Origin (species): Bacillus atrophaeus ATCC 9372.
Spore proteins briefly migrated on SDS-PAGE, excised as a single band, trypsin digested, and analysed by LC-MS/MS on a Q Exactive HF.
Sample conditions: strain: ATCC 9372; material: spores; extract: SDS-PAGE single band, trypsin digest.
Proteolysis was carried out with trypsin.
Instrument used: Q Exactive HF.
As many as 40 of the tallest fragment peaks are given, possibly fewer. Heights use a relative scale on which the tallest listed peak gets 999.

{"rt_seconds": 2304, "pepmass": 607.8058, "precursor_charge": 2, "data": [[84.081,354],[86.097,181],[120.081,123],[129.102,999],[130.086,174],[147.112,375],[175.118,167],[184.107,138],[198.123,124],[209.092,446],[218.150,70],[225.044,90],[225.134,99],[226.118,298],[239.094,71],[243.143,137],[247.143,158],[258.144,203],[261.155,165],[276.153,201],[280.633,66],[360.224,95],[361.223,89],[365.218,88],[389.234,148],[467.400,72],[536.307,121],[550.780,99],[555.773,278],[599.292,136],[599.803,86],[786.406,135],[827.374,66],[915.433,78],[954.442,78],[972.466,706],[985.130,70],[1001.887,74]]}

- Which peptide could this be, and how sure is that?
  NKGESYFIEK (near certain)

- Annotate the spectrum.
  y1 147.11, y2 276.15, y3 389.23, y4 536.31, y6 786.41, y7 915.43, y8 972.47, y9++ 550.78, b2 243.14, y1-H2O 129.10, y1-NH3 130.09, y2-H2O 258.14, y8-H2O 954.44, b2-H2O 225.13, b2-NH3 226.12, precursor-NH3++ 599.29, immonium K-NH3 84.08, immonium L/I 86.10, immonium F 120.08